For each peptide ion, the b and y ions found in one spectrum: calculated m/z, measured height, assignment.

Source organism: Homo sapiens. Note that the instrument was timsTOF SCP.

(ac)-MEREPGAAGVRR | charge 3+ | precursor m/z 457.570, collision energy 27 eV
picco 215.6479 int. 82 [y3^2]
picco 244.1586 int. 57 [y4^2]
picco 303.1009 int. 60 [b2]
picco 392.2328 int. 58 [y8^2]
picco 430.2885 int. 51 [y3]
picco 459.2020 int. 70 [b3]
picco 487.3099 int. 77 [y4]
picco 558.3470 int. 66 [y5]
picco 588.2446 int. 35 [b4]
picco 598.7957 int. 72 [b11^2]
picco 599.3260 int. 51 [y11^2]
picco 629.3842 int. 11 [y6]
picco 686.4056 int. 69 [y7]
picco 742.3188 int. 100 [b6]
picco 783.4584 int. 37 [y8]
picco 813.3560 int. 49 [b7]
picco 912.5010 int. 23 [y9]
picco 941.4146 int. 47 [b9]

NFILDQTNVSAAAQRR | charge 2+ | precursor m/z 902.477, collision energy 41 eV
picco 262.1186 int. 100 [b2]
picco 331.2201 int. 10 [y2]
picco 375.2027 int. 69 [b3]
picco 488.2867 int. 36 [b4]
picco 603.3137 int. 18 [b5]
picco 672.3900 int. 40 [y6]
picco 731.3723 int. 49 [b6]
picco 759.4220 int. 56 [y7]
picco 858.4904 int. 20 [y8]
picco 972.5333 int. 47 [y9]

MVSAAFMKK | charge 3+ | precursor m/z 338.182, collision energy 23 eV
picco 275.2078 int. 100 [y2]
picco 318.1482 int. 59 [b3]
picco 406.2483 int. 71 [y3]
picco 553.3167 int. 32 [y4]
picco 624.3538 int. 62 [y5]
picco 695.3909 int. 32 [y6]
picco 738.3314 int. 13 [b7]
picco 782.4229 int. 58 [y7]

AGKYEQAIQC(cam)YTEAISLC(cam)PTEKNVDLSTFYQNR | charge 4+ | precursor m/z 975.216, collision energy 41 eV
picco 257.1608 int. 81 [b3]
picco 417.2205 int. 68 [y3]
picco 420.2242 int. 48 [b4]
picco 431.2269 int. 46 [b8^2]
picco 514.7616 int. 10 [y8^2]
picco 549.2667 int. 68 [b5]
picco 575.2715 int. 83 [b10^2]
picco 580.2838 int. 67 [y4]
picco 621.8093 int. 69 [y10^2]
picco 656.8032 int. 73 [b11^2]
picco 677.3253 int. 100 [b6]
picco 707.3270 int. 77 [b12^2]
picco 727.3522 int. 49 [y5]
picco 748.3624 int. 52 [b7]
picco 771.8483 int. 49 [b13^2]
picco 807.3669 int. 37 [b14^2]
picco 807.3995 int. 62 [y13^2]
picco 828.3999 int. 56 [y6]
picco 861.4465 int. 80 [b8]
picco 906.4498 int. 73 [y15^2]
picco 915.4319 int. 96 [y7]
picco 986.4651 int. 99 [y16^2]
picco 989.5051 int. 26 [b9]
picco 1143.0652 int. 66 [y19^2]
picco 1143.5430 int. 45 [y9]
picco 1242.6113 int. 10 [y10]
picco 1312.5990 int. 34 [b11]

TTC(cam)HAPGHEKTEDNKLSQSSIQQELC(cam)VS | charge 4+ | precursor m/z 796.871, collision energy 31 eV
picco 205.1183 int. 66 [y2]
picco 365.1489 int. 100 [y3]
picco 478.2330 int. 39 [y4]
picco 500.1922 int. 22 [b4]
picco 560.2537 int. 18 [b10^2]
picco 571.2293 int. 42 [b5]
picco 725.3035 int. 45 [b7]
picco 732.8123 int. 55 [b13^2]
picco 735.3342 int. 56 [y6]
picco 862.3624 int. 41 [b8]
picco 910.4232 int. 72 [b16^2]
picco 991.4050 int. 35 [b9]

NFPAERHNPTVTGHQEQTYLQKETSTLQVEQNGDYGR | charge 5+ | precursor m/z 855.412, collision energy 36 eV
picco 359.1714 int. 47 [b3]
picco 395.2037 int. 48 [y3]
picco 405.1805 int. 89 [y7^2]
picco 469.7018 int. 32 [y8^2]
picco 483.7307 int. 100 [b8^2]
picco 567.2521 int. 52 [y5]
picco 583.2653 int. 66 [y10^2]
picco 632.3151 int. 98 [b11^2]
picco 681.2951 int. 59 [y6]
picco 809.3536 int. 68 [y7]
picco 852.4111 int. 36 [b7]
picco 908.4297 int. 67 [b16^2]
picco 938.3962 int. 20 [y8]
picco 966.4540 int. 10 [b8]
picco 1037.4647 int. 28 [y9]
picco 1379.6550 int. 27 [y12]

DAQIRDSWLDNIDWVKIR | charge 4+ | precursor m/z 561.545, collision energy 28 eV
picco 288.2030 int. 49 [y2]
picco 315.1299 int. 43 [b3]
picco 350.1747 int. 57 [b6^2]
picco 351.2265 int. 44 [y5^2]
picco 416.2980 int. 100 [y3]
picco 465.2820 int. 41 [y7^2]
picco 515.3664 int. 49 [y4]
picco 522.3035 int. 47 [y8^2]
picco 579.8170 int. 50 [y9^2]
picco 636.3589 int. 44 [y10^2]
picco 699.3420 int. 40 [b6]
picco 701.4457 int. 34 [y5]
picco 786.3741 int. 12 [b7]
picco 816.4727 int. 41 [y6]
picco 972.4534 int. 16 [b8]
picco 1043.5996 int. 6 [y8]
picco 1085.5375 int. 6 [b9]
picco 1158.6266 int. 5 [y9]

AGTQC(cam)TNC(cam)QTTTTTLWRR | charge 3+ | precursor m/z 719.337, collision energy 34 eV
picco 230.1135 int. 73 [b3]
picco 358.1721 int. 52 [b4]
picco 517.2994 int. 40 [y3]
picco 518.2028 int. 53 [b5]
picco 568.3146 int. 42 [y9^2]
picco 630.3834 int. 39 [y4]
picco 632.3439 int. 34 [y10^2]
picco 712.3592 int. 67 [y11^2]
picco 769.3806 int. 63 [y12^2]
picco 819.9045 int. 100 [y13^2]
picco 899.9198 int. 73 [y14^2]
picco 963.9491 int. 31 [y15^2]
picco 1014.4729 int. 33 [y16^2]
picco 1034.5741 int. 14 [y8]

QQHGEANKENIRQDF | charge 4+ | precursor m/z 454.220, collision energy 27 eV
picco 383.1674 int. 39 [b7^2]
picco 451.2048 int. 45 [b4]
picco 525.2723 int. 100 [y8^2]
picco 565.2729 int. 78 [y4]
picco 582.2938 int. 48 [y9^2]
picco 617.8124 int. 53 [y10^2]
picco 625.2996 int. 56 [b11^2]
picco 678.3569 int. 26 [y5]
picco 710.8444 int. 74 [y12^2]
picco 765.3275 int. 64 [b7]
picco 792.3999 int. 69 [y6]
picco 921.4424 int. 67 [y7]

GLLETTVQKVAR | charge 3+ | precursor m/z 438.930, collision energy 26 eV
picco 246.1561 int. 31 [y2]
picco 284.1969 int. 47 [b3]
picco 345.2245 int. 74 [y3]
picco 350.7269 int. 72 [y6^2]
picco 401.2507 int. 100 [y7^2]
picco 413.2395 int. 42 [b4]
picco 451.7745 int. 75 [y8^2]
picco 473.3195 int. 72 [y4]
picco 485.7820 int. 19 [b9^2]
picco 516.2958 int. 81 [y9^2]
picco 572.8379 int. 61 [y10^2]
picco 601.3780 int. 67 [y5]
picco 700.4464 int. 65 [y6]
picco 801.4941 int. 36 [y7]
picco 902.5418 int. 18 [y8]
picco 1031.5844 int. 68 [y9]

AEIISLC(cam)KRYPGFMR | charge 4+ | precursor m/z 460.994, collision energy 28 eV
picco 304.1547 int. 74 [y5^2]
picco 306.1594 int. 33 [y2]
picco 453.2278 int. 16 [y3]
picco 463.7369 int. 43 [y7^2]
picco 510.2493 int. 42 [y4]
picco 527.7844 int. 59 [y8^2]
picco 607.3021 int. 51 [y5]
picco 607.7997 int. 59 [y9^2]
picco 664.3417 int. 39 [y10^2]
picco 707.8577 int. 100 [y11^2]
picco 764.3998 int. 57 [y12^2]
picco 770.3654 int. 44 [y6]

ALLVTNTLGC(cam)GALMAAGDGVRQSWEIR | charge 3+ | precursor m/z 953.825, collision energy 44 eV
picco 298.2125 int. 73 [b3]
picco 397.2809 int. 97 [b4]
picco 565.8069 int. 86 [y9^2]
picco 612.3715 int. 44 [b6]
picco 713.4192 int. 65 [b7]
picco 788.3884 int. 94 [y14^2]
picco 818.4155 int. 60 [y6]
picco 844.9305 int. 73 [y15^2]
picco 1017.4858 int. 100 [y19^2]
picco 1130.6066 int. 25 [y9]

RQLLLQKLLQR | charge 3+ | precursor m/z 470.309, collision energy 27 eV
picco 285.1670 int. 68 [b2]
picco 303.1775 int. 47 [y2]
picco 393.2532 int. 57 [y6^2]
picco 398.2510 int. 90 [b3]
picco 416.2616 int. 98 [y3]
picco 449.7953 int. 58 [y7^2]
picco 497.3320 int. 52 [b8^2]
picco 511.3351 int. 74 [b4]
picco 529.3456 int. 100 [y4]
picco 624.4191 int. 75 [b5]
picco 657.4406 int. 36 [y5]
picco 752.4777 int. 93 [b6]
picco 785.4992 int. 52 [y6]
picco 880.5727 int. 39 [b7]
picco 898.5833 int. 19 [y7]
picco 1252.8099 int. 22 [y10]